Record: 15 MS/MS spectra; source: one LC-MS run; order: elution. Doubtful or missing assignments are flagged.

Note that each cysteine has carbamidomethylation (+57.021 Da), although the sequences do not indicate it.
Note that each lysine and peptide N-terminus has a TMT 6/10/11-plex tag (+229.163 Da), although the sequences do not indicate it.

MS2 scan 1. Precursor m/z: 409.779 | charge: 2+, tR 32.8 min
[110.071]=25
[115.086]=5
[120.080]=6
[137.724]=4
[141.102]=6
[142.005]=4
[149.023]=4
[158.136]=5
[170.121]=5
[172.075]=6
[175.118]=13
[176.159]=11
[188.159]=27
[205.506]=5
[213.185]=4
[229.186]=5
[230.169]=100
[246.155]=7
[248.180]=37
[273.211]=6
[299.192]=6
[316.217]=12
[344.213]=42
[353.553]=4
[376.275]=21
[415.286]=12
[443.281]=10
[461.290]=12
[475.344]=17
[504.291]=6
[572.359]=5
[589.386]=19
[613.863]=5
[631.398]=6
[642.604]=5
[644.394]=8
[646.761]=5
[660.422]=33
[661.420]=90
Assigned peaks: no ion series assigned
Best match: no reliable match

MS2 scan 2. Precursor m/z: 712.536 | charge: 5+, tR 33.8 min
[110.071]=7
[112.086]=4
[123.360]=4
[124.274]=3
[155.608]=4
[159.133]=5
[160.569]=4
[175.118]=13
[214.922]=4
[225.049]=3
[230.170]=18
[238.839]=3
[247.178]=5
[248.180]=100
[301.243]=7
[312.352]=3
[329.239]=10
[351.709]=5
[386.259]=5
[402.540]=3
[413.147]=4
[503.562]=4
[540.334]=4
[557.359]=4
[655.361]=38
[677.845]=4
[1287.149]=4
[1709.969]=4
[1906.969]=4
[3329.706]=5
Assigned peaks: no ion series assigned
Best match: no peptide assigned

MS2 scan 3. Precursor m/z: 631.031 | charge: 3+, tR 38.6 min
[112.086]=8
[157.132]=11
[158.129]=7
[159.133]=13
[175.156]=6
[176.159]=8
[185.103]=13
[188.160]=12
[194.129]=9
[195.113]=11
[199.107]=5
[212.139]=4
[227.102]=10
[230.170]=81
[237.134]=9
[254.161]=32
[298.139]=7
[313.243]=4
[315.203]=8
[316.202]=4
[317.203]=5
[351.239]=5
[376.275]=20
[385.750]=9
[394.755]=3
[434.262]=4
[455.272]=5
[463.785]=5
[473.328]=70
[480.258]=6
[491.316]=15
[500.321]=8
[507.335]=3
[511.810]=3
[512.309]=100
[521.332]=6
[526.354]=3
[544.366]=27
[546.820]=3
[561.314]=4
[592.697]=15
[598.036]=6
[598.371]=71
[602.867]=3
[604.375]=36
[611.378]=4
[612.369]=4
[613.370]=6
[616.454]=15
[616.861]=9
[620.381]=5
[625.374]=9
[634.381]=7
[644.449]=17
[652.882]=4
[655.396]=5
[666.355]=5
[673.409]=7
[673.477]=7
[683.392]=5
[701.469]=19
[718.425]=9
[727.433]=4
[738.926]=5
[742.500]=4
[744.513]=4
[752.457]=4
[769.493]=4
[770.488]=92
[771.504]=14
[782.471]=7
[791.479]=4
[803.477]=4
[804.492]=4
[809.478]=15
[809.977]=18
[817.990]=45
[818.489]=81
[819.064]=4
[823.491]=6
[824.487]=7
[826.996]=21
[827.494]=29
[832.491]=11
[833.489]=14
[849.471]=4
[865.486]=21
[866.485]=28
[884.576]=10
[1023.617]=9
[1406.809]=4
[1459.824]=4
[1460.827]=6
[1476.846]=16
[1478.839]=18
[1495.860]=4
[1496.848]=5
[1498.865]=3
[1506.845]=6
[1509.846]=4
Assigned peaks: no ion series assigned
Best match: no confident match

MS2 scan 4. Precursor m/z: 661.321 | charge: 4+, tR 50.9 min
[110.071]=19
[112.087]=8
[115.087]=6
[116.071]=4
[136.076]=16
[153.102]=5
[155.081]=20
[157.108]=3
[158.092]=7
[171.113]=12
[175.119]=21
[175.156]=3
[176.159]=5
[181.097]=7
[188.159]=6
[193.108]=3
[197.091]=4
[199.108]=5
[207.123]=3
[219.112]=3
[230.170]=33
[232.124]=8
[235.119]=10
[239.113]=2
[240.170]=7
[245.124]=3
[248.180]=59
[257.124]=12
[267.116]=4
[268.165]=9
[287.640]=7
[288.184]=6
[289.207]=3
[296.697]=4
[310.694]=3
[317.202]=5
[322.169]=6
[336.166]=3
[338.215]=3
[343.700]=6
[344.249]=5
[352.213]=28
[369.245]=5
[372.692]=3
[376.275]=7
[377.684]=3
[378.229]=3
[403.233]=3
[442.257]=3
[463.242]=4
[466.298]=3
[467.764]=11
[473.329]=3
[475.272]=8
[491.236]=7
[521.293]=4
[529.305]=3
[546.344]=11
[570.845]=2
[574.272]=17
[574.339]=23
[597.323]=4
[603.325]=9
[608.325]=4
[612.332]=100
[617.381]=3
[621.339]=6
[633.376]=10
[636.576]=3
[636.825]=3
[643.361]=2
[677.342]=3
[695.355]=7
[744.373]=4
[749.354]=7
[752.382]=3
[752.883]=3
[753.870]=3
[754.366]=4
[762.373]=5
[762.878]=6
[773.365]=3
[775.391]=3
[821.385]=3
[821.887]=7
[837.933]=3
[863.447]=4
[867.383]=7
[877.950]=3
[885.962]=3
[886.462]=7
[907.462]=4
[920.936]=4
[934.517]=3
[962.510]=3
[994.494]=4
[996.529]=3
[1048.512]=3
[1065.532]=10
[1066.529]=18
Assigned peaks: no ion series assigned
Best match: unassigned

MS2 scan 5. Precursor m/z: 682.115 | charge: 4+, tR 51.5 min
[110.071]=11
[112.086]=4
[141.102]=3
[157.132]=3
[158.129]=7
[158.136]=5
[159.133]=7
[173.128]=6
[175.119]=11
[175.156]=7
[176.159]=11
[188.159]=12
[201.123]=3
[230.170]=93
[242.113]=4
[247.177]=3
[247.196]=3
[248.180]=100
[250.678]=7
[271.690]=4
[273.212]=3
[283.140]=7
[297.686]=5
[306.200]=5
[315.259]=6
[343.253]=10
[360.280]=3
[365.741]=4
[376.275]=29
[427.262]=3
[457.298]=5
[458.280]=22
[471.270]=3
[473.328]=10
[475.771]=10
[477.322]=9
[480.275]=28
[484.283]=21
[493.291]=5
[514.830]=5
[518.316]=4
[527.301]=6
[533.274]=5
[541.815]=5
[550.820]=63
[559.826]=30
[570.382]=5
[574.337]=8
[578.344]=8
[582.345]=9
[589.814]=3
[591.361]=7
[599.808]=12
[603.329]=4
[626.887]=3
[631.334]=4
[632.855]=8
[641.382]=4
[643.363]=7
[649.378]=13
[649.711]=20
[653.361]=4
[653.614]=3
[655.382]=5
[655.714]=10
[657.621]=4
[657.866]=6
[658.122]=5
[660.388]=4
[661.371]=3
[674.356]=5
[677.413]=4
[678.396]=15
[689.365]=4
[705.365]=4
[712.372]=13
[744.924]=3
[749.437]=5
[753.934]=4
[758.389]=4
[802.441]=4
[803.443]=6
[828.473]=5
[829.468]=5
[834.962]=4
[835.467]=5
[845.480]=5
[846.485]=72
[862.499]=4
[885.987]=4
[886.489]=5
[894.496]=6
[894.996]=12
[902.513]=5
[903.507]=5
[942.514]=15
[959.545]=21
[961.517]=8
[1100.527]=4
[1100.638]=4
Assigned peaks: no ion series assigned
Best match: no peptide assigned

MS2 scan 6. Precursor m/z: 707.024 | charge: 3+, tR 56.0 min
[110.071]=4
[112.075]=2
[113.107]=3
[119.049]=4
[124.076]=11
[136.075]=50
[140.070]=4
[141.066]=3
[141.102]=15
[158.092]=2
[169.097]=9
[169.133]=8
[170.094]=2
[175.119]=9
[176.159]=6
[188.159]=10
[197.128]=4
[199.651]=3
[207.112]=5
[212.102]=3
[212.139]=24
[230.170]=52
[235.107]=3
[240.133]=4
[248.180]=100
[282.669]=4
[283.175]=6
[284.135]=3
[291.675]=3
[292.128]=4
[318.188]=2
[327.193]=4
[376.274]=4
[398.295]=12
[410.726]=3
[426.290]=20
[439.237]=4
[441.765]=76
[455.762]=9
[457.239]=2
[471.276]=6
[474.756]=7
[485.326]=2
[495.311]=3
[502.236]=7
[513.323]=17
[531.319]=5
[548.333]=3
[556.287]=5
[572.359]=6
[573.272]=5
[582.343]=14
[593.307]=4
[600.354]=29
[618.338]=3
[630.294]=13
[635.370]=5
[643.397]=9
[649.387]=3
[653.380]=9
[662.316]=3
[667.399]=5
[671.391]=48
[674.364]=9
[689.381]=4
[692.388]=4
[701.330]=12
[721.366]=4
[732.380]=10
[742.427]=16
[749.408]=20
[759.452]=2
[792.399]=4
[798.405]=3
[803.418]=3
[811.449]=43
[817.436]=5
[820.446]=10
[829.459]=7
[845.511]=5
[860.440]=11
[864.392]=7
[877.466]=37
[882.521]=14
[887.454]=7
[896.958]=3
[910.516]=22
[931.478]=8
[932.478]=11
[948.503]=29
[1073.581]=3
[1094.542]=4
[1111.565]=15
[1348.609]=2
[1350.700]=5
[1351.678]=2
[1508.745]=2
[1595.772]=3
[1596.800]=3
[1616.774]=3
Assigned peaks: no ion series assigned
Best match: no confident match

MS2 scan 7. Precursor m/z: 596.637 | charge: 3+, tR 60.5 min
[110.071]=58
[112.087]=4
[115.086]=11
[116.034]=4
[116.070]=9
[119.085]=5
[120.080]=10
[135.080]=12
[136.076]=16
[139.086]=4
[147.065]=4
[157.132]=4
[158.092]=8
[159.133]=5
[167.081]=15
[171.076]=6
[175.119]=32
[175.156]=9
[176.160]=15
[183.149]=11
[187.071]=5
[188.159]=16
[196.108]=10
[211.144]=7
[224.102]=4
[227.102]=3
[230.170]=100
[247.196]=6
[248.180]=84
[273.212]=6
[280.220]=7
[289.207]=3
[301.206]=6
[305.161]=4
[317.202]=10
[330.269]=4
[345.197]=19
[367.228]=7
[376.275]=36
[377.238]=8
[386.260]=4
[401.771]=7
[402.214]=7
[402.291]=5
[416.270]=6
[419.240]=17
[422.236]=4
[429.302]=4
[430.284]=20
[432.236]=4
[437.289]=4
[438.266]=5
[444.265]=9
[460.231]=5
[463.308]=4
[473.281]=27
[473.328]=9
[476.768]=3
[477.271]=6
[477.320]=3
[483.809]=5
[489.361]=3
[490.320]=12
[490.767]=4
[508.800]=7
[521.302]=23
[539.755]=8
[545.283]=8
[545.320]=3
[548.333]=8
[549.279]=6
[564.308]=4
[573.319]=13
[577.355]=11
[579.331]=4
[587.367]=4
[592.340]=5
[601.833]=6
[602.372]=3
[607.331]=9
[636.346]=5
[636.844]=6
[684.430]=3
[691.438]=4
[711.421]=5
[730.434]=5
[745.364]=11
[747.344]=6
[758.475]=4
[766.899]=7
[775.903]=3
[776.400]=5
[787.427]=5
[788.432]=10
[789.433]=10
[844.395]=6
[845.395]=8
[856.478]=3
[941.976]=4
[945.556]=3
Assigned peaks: 175.119 y1, 419.240 y3, 945.556 b4, 473.281 b4++, 508.800 b5++, 573.319 b6++, 601.833 b7++, 158.092 y1-NH3, 305.161 y2-NH3, 402.214 y3-NH3, 545.283 y5-H3PO4, 745.364 y7-H3PO4, 636.346 b8-H3PO4++, 112.087 R-NH3 immonium, 120.080 F immonium, 230.170 intact tag, 636.844 b8-H3PO4++ isotope
Best match: KGWDAEGS[Phospho]PFR
Assignment confidence: about even, 55%

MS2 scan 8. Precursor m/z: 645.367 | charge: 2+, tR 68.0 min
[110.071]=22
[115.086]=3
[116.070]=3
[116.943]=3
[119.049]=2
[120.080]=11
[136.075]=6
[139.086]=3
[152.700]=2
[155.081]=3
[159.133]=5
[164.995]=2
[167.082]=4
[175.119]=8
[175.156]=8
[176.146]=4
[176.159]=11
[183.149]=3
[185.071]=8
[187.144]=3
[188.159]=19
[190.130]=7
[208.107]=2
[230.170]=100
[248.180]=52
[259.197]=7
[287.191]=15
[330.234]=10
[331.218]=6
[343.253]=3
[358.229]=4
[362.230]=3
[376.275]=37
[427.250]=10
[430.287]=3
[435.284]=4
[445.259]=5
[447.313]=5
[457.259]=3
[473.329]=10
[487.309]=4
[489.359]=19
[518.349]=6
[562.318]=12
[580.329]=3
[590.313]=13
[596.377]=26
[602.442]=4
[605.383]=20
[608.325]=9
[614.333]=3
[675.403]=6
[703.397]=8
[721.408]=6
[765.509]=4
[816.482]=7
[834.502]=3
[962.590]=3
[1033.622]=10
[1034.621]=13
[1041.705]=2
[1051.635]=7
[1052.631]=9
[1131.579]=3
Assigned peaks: 376.275 y1, 489.359 y2, 602.442 y3, 765.509 y4, 287.191 b1, 358.229 b2, 427.250 b3-H3PO4, 590.313 b4-H3PO4, 703.397 b5-H3PO4, 816.482 b6-H3PO4, 259.197 a1, 330.234 a2, 596.377 p-H3PO4++, 136.075 Y immonium, 230.170 intact tag
Best match: GAS[Phospho]YILK
Assignment confidence: highly likely, 95%
Order not fixed by the main ion series: none

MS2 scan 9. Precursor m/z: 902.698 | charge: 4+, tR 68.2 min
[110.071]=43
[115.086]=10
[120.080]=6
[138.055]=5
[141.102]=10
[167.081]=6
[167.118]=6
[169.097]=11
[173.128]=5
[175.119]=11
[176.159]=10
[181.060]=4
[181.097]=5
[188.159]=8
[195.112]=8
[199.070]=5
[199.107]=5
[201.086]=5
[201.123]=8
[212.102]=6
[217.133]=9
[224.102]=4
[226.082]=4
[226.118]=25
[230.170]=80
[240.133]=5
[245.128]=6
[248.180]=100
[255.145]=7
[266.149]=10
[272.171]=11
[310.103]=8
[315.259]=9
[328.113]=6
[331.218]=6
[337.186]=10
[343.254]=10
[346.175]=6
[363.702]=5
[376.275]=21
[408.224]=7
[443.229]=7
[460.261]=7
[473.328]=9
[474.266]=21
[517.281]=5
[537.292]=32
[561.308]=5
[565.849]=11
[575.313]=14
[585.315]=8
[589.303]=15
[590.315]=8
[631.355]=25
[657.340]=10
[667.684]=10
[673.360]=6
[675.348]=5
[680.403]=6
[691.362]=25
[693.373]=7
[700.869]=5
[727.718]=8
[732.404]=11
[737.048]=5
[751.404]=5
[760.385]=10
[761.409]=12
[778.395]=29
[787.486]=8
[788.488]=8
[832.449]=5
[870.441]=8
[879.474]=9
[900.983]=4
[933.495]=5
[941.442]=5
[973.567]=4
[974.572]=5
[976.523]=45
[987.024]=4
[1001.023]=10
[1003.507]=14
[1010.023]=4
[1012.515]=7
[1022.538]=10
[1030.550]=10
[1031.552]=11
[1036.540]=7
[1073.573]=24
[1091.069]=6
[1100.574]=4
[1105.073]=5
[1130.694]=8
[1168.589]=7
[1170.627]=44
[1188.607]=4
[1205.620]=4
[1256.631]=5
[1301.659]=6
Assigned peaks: no ion series assigned
Best match: no confident match

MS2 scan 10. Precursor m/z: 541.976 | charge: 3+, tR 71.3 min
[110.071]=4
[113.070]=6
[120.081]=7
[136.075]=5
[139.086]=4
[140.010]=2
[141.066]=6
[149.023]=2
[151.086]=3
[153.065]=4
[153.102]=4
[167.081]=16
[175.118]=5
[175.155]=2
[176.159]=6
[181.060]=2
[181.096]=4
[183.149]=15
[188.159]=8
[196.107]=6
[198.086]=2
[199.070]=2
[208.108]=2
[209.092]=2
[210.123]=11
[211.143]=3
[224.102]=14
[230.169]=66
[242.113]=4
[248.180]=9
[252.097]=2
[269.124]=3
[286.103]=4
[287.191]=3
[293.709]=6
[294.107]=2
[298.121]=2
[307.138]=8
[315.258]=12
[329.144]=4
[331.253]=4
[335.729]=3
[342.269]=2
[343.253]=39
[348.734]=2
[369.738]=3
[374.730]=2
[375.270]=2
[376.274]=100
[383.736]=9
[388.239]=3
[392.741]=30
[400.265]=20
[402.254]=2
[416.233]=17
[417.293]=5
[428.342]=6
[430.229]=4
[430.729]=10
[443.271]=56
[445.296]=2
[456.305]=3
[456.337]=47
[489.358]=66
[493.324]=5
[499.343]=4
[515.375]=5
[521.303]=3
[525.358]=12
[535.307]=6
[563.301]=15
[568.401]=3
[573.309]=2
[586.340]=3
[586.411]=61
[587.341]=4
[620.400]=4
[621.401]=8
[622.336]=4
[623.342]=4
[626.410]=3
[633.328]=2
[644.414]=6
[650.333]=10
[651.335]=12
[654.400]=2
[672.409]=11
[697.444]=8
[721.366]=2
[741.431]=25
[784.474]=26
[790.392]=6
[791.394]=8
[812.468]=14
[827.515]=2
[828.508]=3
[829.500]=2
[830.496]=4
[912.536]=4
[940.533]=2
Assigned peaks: 376.274 y1, 489.358 y2, 586.411 y3, 293.709 y3++, 343.253 b1, 456.337 b2, 672.409 b4, 568.401 y3-H2O, 697.444 y4-NH3, 525.358 b3-H2O, 654.400 b4-H2O, 741.431 b5-H3PO4, 812.468 b6-H3PO4, 940.533 b7-H3PO4, 315.258 a1, 428.342 a2, 515.375 a3, 644.414 a4, 183.149 internal PL-CO, 211.143 internal PL, 230.169 intact tag
Best match: LLSES[Phospho]AQPLK
Assignment confidence: highly likely, 90%
Next best: LLS[Phospho]ESAQPLK, less likely, 5%
Order not fixed by the main ion series: S3-E4, S5-Q7

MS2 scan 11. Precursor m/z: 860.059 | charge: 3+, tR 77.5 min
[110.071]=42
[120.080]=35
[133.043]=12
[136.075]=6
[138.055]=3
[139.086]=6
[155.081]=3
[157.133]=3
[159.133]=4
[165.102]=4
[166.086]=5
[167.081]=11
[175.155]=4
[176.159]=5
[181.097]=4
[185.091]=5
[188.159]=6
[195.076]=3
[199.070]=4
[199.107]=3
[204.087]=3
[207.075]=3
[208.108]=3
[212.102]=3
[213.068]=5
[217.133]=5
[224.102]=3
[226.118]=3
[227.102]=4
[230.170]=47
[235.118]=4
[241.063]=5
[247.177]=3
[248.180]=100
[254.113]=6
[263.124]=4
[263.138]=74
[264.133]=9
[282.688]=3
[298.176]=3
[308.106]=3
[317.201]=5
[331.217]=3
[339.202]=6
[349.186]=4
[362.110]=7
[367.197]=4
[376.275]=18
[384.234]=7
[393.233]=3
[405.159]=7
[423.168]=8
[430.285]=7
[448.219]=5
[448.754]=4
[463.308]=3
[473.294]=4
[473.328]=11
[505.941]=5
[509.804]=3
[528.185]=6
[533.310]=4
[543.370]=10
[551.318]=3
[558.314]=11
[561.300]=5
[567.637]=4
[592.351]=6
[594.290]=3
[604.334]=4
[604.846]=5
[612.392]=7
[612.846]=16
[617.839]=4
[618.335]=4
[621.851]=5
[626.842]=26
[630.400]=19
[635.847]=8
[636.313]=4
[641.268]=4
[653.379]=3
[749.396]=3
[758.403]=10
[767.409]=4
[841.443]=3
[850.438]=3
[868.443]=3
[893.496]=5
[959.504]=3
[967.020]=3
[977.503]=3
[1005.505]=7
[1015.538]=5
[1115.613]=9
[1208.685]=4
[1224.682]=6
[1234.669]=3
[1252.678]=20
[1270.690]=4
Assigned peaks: no ion series assigned
Best match: unidentified

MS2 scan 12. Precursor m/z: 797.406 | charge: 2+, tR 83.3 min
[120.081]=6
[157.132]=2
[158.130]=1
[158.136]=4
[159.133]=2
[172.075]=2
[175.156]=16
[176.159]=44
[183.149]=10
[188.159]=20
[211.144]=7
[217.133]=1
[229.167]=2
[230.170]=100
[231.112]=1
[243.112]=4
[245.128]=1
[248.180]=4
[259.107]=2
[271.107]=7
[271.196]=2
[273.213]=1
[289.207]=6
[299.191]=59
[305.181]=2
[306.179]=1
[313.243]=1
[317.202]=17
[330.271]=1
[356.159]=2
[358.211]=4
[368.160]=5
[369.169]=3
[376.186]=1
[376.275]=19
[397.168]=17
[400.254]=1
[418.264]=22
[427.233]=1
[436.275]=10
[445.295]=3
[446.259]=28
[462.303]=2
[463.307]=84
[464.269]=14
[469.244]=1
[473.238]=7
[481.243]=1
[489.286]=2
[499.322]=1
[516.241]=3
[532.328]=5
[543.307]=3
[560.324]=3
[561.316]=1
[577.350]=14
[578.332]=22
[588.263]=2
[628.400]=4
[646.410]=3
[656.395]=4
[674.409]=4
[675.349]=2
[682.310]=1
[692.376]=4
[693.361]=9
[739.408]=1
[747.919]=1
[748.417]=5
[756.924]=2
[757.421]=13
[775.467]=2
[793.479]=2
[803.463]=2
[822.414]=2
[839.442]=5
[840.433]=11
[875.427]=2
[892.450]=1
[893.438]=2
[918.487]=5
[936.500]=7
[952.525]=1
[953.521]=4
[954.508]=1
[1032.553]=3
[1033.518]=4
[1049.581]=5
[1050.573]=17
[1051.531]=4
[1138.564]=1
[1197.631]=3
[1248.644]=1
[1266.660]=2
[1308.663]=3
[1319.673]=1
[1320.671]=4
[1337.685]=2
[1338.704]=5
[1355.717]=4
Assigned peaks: 376.275 y1, 463.307 y2, 577.350 y3, 692.376 y4, 839.442 y5, 952.525 y6, 1049.581 y7, 397.168 b1, 445.295 y2-H2O, 560.324 y3-NH3, 675.349 y4-NH3, 822.414 y5-NH3, 446.259 b2-H3PO4, 543.307 b3-H3PO4, 656.395 b4-H3PO4, 803.463 b5-H3PO4, 918.487 b6-H3PO4, 369.169 a1, 516.241 a2, 747.919 p-H3PO4++, 358.211 internal FPL, 376.186 internal LFD, 473.238 internal PLFD, 120.081 F immonium, 230.170 intact tag, 748.417 p-H3PO4++ isotope, 953.521 y6 isotope
Best match: S[Phospho]FPLFDNSK at M+1
Assignment confidence: highly likely, 90%
Order not fixed by the main ion series: none

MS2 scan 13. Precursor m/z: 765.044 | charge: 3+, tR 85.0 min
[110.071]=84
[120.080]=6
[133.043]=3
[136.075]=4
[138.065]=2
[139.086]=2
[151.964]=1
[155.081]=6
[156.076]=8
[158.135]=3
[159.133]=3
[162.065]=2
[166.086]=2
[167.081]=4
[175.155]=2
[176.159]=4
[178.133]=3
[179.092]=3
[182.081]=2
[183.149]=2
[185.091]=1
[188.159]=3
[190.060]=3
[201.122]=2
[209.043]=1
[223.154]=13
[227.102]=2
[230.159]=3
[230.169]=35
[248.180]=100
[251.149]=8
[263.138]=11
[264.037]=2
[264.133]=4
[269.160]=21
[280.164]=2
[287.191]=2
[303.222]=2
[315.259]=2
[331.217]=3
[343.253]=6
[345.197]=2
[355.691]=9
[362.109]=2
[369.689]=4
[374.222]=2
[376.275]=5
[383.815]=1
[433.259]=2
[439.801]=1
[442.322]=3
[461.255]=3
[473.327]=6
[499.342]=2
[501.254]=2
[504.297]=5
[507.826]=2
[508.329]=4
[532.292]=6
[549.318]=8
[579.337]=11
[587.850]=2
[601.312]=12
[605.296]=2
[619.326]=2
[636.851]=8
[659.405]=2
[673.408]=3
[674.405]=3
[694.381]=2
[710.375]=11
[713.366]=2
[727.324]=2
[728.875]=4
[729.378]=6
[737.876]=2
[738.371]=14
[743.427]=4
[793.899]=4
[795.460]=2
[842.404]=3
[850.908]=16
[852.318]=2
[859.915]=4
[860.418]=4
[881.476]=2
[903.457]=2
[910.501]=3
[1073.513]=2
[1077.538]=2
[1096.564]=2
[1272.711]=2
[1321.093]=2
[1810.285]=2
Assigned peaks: no ion series assigned
Best match: unassigned

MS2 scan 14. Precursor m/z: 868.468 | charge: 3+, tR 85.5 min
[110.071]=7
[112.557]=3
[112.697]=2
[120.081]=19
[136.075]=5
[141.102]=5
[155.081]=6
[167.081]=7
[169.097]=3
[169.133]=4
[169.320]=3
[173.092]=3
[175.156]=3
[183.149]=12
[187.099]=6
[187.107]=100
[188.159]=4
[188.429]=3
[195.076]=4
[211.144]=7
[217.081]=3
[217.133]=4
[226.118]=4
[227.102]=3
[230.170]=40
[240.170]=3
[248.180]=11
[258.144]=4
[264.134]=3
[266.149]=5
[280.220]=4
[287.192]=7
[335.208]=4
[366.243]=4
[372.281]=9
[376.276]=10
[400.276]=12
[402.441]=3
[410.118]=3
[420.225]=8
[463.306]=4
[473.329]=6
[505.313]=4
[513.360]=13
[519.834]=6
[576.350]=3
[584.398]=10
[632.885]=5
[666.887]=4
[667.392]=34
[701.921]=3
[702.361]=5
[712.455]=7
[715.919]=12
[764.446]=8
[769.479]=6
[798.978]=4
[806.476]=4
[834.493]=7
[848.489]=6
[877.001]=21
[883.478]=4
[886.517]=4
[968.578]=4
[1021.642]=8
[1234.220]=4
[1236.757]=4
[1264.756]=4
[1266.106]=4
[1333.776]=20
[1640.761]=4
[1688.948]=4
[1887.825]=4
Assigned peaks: no ion series assigned
Best match: unassigned

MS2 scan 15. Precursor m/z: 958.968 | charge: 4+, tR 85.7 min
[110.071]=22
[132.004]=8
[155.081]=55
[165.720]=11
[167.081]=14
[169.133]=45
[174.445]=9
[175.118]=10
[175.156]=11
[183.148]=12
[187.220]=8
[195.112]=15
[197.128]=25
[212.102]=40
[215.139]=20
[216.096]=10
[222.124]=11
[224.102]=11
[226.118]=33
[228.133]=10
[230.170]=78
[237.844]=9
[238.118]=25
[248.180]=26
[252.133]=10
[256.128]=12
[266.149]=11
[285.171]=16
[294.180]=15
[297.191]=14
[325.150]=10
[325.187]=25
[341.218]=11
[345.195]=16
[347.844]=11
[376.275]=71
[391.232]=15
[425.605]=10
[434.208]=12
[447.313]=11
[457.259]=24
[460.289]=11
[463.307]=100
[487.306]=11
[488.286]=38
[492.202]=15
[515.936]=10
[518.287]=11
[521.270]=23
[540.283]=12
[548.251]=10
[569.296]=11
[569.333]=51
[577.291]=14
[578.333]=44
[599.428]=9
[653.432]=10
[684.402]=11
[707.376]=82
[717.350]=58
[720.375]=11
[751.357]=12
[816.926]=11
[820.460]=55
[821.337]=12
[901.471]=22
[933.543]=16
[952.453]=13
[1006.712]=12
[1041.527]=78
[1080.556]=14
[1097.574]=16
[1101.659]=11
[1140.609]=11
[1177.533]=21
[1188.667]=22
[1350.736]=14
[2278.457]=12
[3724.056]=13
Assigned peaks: 376.275 y1, 463.307 y2, 578.333 y3, 707.376 y4, 820.460 y5, 933.543 y6, 1188.667 y9, 569.333 b3-H3PO4, 285.171 b3-H3PO4++, 1097.574 b8-H3PO4, 1177.533 b8-H2O, 238.118 internal PGT-H2O, 256.128 internal PGT, 325.187 internal LPN, 492.202 internal PPCH, 110.071 H immonium, 230.170 intact tag
Best match: RNS[Phospho]PMAQTPPCHLPNIPGVTS[Phospho]PGTLIEDSK
Assignment confidence: less likely, 30%
Next best: RNS[Phospho]PMAQT[Phospho]PPCHLPNIPGVTSPGTLIEDSK, less likely, 25%; RNSPMAQT[Phospho]PPCHLPNIPGVTS[Phospho]PGTLIEDSK, less likely, 20%; RNS[Phospho]PMAQTPPCHLPNIPGVT[Phospho]SPGTLIEDSK, less likely, 5%

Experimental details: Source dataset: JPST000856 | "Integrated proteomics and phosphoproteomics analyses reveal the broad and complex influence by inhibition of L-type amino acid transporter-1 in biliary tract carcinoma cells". Sample organism: Homo sapiens. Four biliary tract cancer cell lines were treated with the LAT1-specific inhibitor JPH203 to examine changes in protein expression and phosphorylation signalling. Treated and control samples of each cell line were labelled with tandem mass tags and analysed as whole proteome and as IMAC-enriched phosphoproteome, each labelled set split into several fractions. Experimental condition: strain: KKU-213; material: biliary tract cancer cells; extract: IMAC phosphopeptide enrichment. The proteins had been digested by trypsin. The data come from Q Exactive.